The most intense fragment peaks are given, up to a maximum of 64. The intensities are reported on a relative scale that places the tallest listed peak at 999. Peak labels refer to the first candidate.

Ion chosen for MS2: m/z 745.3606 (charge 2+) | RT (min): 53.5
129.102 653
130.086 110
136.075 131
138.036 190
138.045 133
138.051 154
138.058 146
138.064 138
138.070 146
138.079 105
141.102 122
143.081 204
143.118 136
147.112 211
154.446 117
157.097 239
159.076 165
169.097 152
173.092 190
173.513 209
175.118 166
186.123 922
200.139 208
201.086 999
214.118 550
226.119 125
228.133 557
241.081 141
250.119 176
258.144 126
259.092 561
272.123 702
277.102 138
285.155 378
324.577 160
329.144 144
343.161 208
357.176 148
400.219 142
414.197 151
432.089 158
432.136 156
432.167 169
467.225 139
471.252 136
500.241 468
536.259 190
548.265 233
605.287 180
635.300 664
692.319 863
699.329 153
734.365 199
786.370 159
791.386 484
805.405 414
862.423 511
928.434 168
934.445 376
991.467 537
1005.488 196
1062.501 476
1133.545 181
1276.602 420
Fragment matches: 147.112 y1, 548.265 y4, 605.287 y5, 692.319 y6, 791.386 y7, 862.423 y8, 991.467 y9, 1062.501 y10, 1133.545 y11, 157.097 b2, 228.133 b3, 357.176 b4, 699.329 b8, 130.086 y1-NH3, 129.102 a2, 200.139 a3, 258.144 internal AVS, 272.123 internal AEA, 343.161 internal AEAA
Best match: GVAEAAEAVSGNTE(cam)K [possible]
Neutral mass: 1488.707 Da

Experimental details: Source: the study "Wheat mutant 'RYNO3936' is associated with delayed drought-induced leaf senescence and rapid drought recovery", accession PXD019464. Source organism: Triticum aestivum. The sample: material: leaf. Proteolytic enzyme: trypsin. Which instrument? Orbitrap Fusion.